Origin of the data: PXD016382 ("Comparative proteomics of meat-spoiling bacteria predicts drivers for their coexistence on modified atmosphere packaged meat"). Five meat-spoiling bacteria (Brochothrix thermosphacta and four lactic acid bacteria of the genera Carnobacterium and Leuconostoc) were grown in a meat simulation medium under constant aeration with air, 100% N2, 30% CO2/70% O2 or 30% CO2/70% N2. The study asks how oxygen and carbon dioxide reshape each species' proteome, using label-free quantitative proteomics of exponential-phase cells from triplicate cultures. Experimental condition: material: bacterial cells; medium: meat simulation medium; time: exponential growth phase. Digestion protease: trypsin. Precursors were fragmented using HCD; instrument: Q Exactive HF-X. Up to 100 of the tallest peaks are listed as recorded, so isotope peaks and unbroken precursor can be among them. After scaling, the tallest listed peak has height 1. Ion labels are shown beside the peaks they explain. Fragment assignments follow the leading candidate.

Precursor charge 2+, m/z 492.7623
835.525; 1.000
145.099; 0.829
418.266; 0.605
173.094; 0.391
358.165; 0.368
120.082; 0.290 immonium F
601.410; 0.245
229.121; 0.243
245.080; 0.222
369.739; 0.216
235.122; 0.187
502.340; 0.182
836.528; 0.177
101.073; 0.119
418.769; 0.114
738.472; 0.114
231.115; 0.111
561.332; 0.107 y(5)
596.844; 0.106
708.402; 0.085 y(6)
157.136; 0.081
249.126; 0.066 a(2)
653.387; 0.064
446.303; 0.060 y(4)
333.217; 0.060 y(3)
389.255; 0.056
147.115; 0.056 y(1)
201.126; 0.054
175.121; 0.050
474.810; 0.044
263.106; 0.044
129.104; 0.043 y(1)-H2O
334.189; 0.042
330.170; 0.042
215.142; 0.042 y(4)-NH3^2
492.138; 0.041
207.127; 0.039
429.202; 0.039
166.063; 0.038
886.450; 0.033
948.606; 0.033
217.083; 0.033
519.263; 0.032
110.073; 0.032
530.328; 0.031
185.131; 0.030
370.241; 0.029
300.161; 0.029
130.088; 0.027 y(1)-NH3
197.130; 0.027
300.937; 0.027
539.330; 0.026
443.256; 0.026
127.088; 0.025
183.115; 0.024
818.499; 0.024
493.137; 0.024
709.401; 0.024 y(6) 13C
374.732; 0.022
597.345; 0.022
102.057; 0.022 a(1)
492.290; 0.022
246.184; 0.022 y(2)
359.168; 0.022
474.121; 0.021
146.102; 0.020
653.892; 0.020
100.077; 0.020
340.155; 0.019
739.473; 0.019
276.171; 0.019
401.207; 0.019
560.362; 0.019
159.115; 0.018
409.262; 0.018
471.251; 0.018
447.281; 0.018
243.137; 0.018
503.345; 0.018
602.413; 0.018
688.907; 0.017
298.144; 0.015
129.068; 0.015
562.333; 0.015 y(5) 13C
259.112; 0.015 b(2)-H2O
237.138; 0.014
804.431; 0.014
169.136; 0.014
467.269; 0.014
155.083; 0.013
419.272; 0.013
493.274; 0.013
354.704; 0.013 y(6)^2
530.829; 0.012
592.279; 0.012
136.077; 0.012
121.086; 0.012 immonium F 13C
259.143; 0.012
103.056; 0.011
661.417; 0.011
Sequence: EFFDLSVK
Assignment confidence: 0.90
PTMs: none; Elemental formula: C47H69N9O14; Theoretical neutral mass: 983.4964 Da; Precursor error: +13.8 ppm; Bond coverage: 6 of 7; Measured neutral mass: 983.510 Da; Residues whose order the peaks leave open: E1-F2